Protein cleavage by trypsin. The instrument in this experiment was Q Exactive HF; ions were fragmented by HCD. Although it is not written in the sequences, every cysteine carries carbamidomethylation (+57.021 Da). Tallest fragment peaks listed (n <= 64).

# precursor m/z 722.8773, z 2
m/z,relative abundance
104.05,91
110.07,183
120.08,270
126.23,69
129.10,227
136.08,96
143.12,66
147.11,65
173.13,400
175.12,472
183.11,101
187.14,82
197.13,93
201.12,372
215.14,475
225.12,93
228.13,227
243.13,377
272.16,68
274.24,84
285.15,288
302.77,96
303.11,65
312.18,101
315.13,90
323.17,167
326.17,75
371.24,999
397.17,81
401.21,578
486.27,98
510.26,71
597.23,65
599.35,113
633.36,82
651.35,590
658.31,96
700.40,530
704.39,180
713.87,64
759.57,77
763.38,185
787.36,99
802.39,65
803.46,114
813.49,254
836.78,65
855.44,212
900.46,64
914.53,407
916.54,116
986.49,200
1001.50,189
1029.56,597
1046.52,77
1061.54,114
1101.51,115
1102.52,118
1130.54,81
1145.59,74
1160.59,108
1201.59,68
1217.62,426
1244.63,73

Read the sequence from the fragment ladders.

At charge 2+, a precursor m/z of 722.8773 gives a neutral mass of 1443.740 Da.

y ions in order from the C-terminus, measured from water plus a proton (19.018):
y1 175.12: +156.10 = R
y3 371.24: +196.12 = tentatively P + V, order unknown
y4 486.27: +115.03 = D
y5 599.35: +113.08 = L/I
y6 700.40: +101.05 = T
y7 813.49: +113.09 = L/I
y8 914.53: +101.04 = T
y9 1029.56: +115.03 = D
y10 1160.59: +131.03 = M
y11 1217.62: +57.03 = G
Last y ion to MH+: 227.13 = tentatively A + R, or L/I + N, or Q + V, order unknown

b ions in order from the N-terminus, measured from a proton (1.007):
b2 228.13: +227.12 = tentatively A + R, or L/I + N, or Q + V, order unknown
b3 285.15: +57.02 = G

These steps get as far as (227.12 Da)GMDTLTLD(196.12 Da)R, leaving the gaps open. Leu and Ile weigh the same, so both are written L.

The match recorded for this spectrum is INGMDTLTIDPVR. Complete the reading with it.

- IN: calculated 227.127, observed 227.12
- PV: calculated 196.121, observed 196.12
Whole peptide: calculated 1443.739 Da, measured 1443.740.

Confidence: 99%
Assignments:
175.12 → y(1)
371.24 → y(3)
486.27 → y(4)
599.35 → y(5)
700.40 → y(6)
813.49 → y(7)
914.53 → y(8)
1029.56 → y(9)
1160.59 → y(10)
1217.62 → y(11)
228.13 → b(2)
285.15 → b(3)
713.87 → p-H2O 2+
303.11 → NGM internal
326.17 → IDP internal
104.05 → imm. M